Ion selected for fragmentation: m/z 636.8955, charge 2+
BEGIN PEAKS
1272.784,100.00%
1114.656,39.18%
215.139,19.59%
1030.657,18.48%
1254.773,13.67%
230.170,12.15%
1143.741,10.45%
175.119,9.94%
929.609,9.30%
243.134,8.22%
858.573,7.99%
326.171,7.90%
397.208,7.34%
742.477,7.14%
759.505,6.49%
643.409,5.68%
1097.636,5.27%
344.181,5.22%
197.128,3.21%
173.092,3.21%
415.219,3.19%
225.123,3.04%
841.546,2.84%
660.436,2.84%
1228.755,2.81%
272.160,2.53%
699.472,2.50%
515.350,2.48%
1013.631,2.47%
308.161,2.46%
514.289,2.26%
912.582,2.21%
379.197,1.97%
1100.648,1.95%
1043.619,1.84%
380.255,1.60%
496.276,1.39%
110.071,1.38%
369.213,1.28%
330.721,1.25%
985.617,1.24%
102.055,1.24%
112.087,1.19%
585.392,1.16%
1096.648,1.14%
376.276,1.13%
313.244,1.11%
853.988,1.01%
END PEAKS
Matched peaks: y1 175.119, y3 660.436, y4 759.505, y4^2 380.255, y5 858.573, y6 929.609, y7 1030.657, y8 1143.741, b2 243.134, b3 344.181, b4 415.219, b5 514.289, y2-NH3 515.350, y3-NH3 643.409, y4-NH3 742.477, y5-NH3 841.546, y6-NH3 912.582, y7-NH3 1013.631, b2-H2O 225.123, b3-H2O 326.171, b4-H2O 397.208, b5-H2O 496.276, a1 102.055, a2 215.139, precursor 1272.784, int. TA 173.092, int. TAV 272.160, int. VQK[+229.1629] 585.392, immonium R-NH3 112.087, cleaved tag 230.170
Sequence: ELTAVVQK[+229.1629]R (0.99)
Modified residues: a TMT 6/10/11-plex tag on K8; Monoisotopic mass: 1271.7764 Da; Mass error: +0.0 ppm; Bonds covered: 7 of 8; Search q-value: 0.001; Precursor neutral mass: 1271.776 Da

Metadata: Sample organism: Homo sapiens. Experimental condition: material: esophageal biopsy; multiplexed: Barrett's esophagus, paired adjacent normal and non-Barrett's control biopsies. Enzyme used for proteolysis: trypsin. The instrument was Q Exactive HF-X. Processing: isotope clusters collapsed and converted to charge 1; other peaks left as measured.